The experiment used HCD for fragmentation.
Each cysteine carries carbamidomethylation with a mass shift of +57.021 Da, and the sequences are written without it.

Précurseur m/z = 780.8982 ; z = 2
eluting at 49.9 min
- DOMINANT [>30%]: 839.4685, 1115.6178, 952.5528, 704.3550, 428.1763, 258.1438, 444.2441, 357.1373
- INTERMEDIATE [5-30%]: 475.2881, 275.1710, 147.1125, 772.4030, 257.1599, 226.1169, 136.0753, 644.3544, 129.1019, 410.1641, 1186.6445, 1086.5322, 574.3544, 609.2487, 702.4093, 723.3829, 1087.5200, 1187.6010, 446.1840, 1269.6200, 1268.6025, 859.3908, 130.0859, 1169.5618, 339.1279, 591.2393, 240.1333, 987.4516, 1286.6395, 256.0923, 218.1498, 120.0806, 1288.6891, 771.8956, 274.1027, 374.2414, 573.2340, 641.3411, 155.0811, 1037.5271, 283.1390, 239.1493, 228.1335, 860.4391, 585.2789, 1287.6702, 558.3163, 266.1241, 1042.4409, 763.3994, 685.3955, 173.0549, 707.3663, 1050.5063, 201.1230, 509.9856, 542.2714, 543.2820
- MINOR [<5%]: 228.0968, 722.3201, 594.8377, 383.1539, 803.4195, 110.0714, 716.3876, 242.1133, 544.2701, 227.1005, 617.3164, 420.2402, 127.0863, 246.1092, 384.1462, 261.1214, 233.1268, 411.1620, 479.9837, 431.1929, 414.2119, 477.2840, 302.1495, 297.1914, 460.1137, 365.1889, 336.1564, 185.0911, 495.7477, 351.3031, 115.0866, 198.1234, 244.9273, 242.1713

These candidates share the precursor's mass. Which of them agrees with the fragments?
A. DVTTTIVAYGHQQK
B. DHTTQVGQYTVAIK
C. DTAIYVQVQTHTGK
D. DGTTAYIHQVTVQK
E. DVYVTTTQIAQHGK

D; DGTTAYIHQVTVQK. b and y ions matched: 4 for A, 2 for B, 3 for C, 22 for D and 2 for E.

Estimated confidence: highly likely
What each peak is: 110.0714 (imm. H) | 129.1019 (y1-H2O) | 130.0859 (y1-NH3) | 136.0753 (imm. Y) | 147.1125 (y1) | 173.0549 (b2) | 201.1230 (int. VT) | 228.1335 (int. QV) | 246.1092 (a3) | 256.0923 (b3-H2O) | 257.1599 (y2-H2O) | 258.1438 (y2-NH3) | 266.1241 (int. HQ) | 274.1027 (b3) | 275.1710 (y2) | 336.1564 (int. TAY) | 357.1373 (b4-H2O) | 374.2414 (y3) | 414.2119 (int. YIH) | 420.2402 (y7²⁺) | 428.1763 (b5-H2O) | 446.1840 (b5) | 475.2881 (y4) | 542.2714 (int. YIHQ) | 558.3163 (y9²⁺) | 574.3544 (y5) | 585.2789 (b11-H2O²⁺) | 591.2393 (b6-H2O) | 609.2487 (b6) | 644.3544 (y11²⁺) | 685.3955 (y6-NH3) | 702.4093 (y6) | 723.3829 (y13²⁺) | 771.8956 (p-H2O²⁺) | 839.4685 (y7) | 859.3908 (b8) | 952.5528 (y8) | 987.4516 (b9) | 1086.5322 (b10) | 1115.6178 (y9) | 1169.5618 (b11-H2O) | 1186.6445 (y10) | 1269.6200 (b12-NH3) | 1286.6395 (b12)